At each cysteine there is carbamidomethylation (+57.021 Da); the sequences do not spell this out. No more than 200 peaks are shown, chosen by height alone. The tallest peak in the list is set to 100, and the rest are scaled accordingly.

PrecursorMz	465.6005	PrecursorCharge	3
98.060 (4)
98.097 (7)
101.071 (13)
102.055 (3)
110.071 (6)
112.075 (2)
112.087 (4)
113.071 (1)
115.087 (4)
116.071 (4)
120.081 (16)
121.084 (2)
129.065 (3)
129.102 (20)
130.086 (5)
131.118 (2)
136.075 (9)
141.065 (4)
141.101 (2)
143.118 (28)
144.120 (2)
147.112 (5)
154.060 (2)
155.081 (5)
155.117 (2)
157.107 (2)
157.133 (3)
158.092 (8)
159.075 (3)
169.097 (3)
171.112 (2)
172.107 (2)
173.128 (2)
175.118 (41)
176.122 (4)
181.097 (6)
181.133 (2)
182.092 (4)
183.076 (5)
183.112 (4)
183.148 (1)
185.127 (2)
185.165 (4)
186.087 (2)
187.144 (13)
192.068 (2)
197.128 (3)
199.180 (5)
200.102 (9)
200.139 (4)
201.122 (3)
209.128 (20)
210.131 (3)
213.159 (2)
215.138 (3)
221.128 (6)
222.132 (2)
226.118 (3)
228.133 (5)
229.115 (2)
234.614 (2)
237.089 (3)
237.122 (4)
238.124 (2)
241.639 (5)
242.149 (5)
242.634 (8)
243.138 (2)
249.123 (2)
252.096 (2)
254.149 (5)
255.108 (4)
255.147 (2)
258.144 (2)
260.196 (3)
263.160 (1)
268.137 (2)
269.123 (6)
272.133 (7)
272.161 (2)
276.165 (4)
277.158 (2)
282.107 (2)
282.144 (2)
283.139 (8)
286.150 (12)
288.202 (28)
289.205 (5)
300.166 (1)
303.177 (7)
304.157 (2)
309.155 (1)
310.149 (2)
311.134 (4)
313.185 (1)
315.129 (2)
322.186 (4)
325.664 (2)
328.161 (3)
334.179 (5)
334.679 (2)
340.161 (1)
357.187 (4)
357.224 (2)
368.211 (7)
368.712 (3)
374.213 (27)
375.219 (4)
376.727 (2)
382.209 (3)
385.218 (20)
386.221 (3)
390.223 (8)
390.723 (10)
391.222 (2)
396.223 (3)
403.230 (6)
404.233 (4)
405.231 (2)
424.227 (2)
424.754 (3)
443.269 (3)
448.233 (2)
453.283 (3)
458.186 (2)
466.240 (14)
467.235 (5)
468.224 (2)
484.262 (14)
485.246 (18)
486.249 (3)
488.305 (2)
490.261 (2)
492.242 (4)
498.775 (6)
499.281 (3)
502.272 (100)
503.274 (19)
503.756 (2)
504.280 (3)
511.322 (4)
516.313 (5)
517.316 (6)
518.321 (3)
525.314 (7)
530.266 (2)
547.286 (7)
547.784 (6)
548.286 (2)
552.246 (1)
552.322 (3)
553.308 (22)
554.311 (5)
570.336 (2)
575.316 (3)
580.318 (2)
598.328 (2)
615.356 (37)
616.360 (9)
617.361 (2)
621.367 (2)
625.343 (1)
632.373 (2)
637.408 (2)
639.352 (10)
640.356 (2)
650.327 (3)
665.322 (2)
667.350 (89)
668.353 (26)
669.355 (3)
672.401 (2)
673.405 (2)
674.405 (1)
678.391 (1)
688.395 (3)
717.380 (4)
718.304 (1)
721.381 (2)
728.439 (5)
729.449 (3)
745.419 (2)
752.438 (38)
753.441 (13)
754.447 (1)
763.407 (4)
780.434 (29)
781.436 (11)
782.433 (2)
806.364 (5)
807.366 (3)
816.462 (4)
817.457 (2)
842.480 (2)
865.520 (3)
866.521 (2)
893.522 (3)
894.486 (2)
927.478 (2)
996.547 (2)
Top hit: DRLPANLIQAQR
Probability: 99%
Other possibilities: none in contention
Chemical formula: C59H103N21O18
Bond coverage: 10 of 11
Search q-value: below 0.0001
Protein: 6-phosphogluconate dehydrogenase, decarboxylating (PTTT1_LOCUS53781, A0A8J9TGI3)
Location: 232-243
Protein's organism: Phaeodactylum tricornutum
Measured neutral mass: 1393.780 Da
What each peak is:
175.12 y1
303.18 y2
374.21 y3
502.27 y4
615.36 y5
728.44 y6
842.48 y7
272.13 b2
385.22 b3
241.64 b4 2+
553.31 b5
277.16 b5 2+
667.35 b6
334.18 b6 2+
780.43 b7
390.72 b7 2+
893.52 b8
157.11 y1-H2O
158.09 y1-NH3
286.15 y2-NH3
357.19 y3-NH3
484.26 y4-H2O
485.25 y4-NH3
598.33 y5-NH3
255.11 b2-NH3
650.33 b6-NH3
325.66 b6-NH3 2+
763.41 b7-NH3
382.21 b7-NH3 2+
357.22 a3
525.31 a5
639.35 a6
752.44 a7
865.52 a8
141.10 int. PA-CO
169.10 int. PA
172.11 int. QA-CO
186.09 int. AN
200.10 int. QA
200.14 int. NL-CO
228.13 int. NL
242.15 int. IQ
283.14 int. PAN
313.19 int. IQA
328.16 int. QAQ
396.22 int. LPAN
101.07 immonium Q
112.09 immonium R-NH3
176.12 y1 M+1
334.68 b6 2+ M+1
375.22 y3 M+1
386.22 b3 M+1
391.22 b7 2+ M+1
486.25 y4-NH3 M+1
503.27 y4 M+1
504.28 y4 M+2
554.31 b5 M+1
616.36 y5 M+1
617.36 y5 M+2
640.36 a6 M+1
668.35 b6 M+1
669.36 b6 M+2
753.44 a7 M+1
754.45 a7 M+2
781.44 b7 M+1
782.43 b7 M+2
866.52 a8 M+1

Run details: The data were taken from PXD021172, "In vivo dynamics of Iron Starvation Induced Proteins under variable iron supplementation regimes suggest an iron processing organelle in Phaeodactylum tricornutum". Derived from Phaeodactylum tricornutum. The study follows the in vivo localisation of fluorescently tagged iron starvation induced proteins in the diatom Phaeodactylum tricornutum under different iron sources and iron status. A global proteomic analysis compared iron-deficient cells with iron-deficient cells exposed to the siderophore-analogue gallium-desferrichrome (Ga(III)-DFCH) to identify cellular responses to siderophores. Experimental condition: material: cells. Proteolysis was carried out with trypsin. Instrument | Q Exactive Plus.